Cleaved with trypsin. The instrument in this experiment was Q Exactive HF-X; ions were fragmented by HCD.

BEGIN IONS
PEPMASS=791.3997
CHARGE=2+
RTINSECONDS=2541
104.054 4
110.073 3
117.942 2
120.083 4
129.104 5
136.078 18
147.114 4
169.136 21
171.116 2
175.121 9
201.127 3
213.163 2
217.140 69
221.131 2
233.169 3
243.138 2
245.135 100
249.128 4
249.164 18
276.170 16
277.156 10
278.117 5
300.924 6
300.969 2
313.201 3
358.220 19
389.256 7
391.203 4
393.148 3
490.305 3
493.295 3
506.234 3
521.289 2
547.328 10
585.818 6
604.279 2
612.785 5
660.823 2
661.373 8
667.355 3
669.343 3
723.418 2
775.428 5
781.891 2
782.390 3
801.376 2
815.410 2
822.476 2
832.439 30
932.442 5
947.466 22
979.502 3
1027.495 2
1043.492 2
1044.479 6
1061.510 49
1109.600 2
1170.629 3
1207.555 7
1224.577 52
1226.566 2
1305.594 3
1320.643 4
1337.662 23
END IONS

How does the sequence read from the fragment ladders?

Charge 2+ and m/z 791.3997 put the neutral mass of the precursor at 1580.785 Da.

Beginning at water plus a proton (19.018), read the y ions from the C-terminus:
y1 175.121: +156.103 = R
y2 276.170: +101.049 = T
y3 389.256: +113.086 = L/I
y4 490.305: +101.049 = T
y5 547.328: +57.023 = G
y6 661.373: +114.045 = N
y8 832.439: +171.066 = a gap that may be G + N (this step gives no order)
y9 947.466: +115.027 = D
y10 1061.510: +114.044 = N
y11 1224.577: +163.067 = Y
y12 1337.662: +113.085 = L/I
MH+ minus the last y ion: 244.13 = a gap that may be F + P, or L/I + M (this step gives no order)

b series read N-terminus first; origin at a proton (1.007):
b2 245.135: +244.128 = a gap that may be F + P, or L/I + M (this step gives no order)
b3 358.220: +113.085 = L/I
b4 521.289: +163.069 = Y

So far the sequence reads [244.128]LYND[171.066]NGTLTR, with masses in place of the unread parts. Read L as L or I.

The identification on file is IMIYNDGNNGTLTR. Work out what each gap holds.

Gap 244.128 -> IM (244.125)
Gap 171.066 -> GN (171.064)
The whole peptide comes to 1580.762 Da, against 1580.785 measured.

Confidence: 0.99
Fragment annotation:
104.054  imm. M
136.078  imm. Y
175.121  y1
217.140  a2
245.135  b2
249.164  internal IY-CO
276.170  y2
277.156  internal IY
278.117  internal YN
358.220  b3
389.256  y3
391.203  internal IYN
393.148  internal YND
490.305  y4
506.234  internal IYND
521.289  b4
547.328  y5
604.279  y11-NH3++
660.823  y12-NH3++
661.373  y6
782.390  precursor-H2O++
815.410  y8-NH3
832.439  y8
947.466  y9
1043.492  y10-H2O
1044.479  y10-NH3
1061.510  y10
1207.555  y11-NH3
1224.577  y11
1320.643  y12-NH3
1337.662  y12